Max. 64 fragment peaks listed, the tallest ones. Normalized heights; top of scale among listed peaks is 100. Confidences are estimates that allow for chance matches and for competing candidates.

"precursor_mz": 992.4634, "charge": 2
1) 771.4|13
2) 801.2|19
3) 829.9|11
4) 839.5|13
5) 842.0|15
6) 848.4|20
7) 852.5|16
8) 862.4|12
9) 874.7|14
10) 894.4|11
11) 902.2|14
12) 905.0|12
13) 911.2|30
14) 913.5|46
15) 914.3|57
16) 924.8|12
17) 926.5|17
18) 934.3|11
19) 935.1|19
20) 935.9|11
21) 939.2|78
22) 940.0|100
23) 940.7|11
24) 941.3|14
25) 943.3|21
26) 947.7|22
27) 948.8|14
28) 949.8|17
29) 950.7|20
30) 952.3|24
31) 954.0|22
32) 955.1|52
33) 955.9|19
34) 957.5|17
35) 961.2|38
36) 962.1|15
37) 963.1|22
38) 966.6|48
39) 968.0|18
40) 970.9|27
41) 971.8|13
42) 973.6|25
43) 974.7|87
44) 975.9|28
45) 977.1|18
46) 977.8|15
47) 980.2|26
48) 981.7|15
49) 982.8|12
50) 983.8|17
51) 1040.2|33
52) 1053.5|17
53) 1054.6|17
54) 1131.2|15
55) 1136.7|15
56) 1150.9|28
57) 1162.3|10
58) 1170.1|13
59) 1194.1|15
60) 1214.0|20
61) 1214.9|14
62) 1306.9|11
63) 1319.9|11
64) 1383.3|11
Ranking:
1) ASPASEDIHEVVEDEQTK (85%)
2) ASPASEDIHELVEDEQSK (5%)
PTMs: none
Formula: C82H130N22O35
Bonds covered: 4 of 17
Peaks accounted for for the leading candidate: {"771.4": "b8", "848.4": "y7", "913.5": "y16(2+)", "947.7": "y8", "948.8": "y8 M+1", "983.8": "precursor-18(2+)", "1136.7": "b11", "1214.0": "y10", "1214.9": "y10 M+1"}

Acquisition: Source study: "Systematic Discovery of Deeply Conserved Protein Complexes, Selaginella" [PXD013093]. In terms of species, the sample is from Selaginella moellendorffii. Conditions of this sample: run type: fraction series; material: green tissue; extract: native protein extract, size exclusion chromatography; fraction: SEC fraction 05. Proteins were cut into peptides with trypsin. The instrument used was Orbitrap Fusion Lumos. Fragments were measured at unit resolution, so match them within 0.5 m/z.